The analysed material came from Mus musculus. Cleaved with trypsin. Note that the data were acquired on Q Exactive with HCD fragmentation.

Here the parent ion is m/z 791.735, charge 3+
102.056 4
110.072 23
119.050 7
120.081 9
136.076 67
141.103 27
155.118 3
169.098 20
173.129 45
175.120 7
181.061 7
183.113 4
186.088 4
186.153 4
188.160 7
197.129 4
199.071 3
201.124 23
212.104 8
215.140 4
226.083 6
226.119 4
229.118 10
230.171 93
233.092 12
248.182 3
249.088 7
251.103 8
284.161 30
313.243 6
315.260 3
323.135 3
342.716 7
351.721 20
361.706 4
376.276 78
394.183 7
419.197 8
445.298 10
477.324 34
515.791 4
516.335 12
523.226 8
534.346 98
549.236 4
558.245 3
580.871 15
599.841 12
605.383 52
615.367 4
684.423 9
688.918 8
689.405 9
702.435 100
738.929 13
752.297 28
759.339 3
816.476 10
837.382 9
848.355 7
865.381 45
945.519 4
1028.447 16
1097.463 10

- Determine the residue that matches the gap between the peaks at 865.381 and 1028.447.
  The residue matching the gap of 163.066 is tyrosine (Y), residue mass 163.063.

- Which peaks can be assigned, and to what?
  E immonium at 102.056 | H immonium at 110.072 | Y immonium at 136.076 | int PA-CO at 141.103 | int PA at 169.098 | int SL-CO at 173.129 | int SL-H2O at 183.113 | b_2 at 186.088 | int LT-H2O at 197.129 | int SL at 201.124 | int NP at 212.104 | int LT at 215.140 | int PAG at 226.119 | int VE at 229.118 | tag ion at 230.171 | int YS-H2O at 233.092 | int YS at 251.103 | y_5-H2O^2+ at 342.716 | y_5^2+ at 351.721 | y_1 at 376.276 | b_4 at 394.183 | y_2 at 477.324 | y_3-H2O at 516.335 | b_5 at 523.226 | y_3 at 534.346 | b_11-H2O^2+ at 549.236 | b_11^2+ at 558.245 | y_4 at 605.383 | y_5-H2O at 684.423 | y_5 at 702.435 | b_8 at 752.297 | y_6 at 816.476 | a_9 at 837.382 | b_9-NH3 at 848.355 | b_9 at 865.381 | y_7 at 945.519 | b_10 at 1028.447 | b_11-H2O at 1097.463

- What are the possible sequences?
  NAAHEDGGIYSLTVENPAGTK(+229.16) [0.99]

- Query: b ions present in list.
  b2, b4, b5, b8, b9, b10 and b11.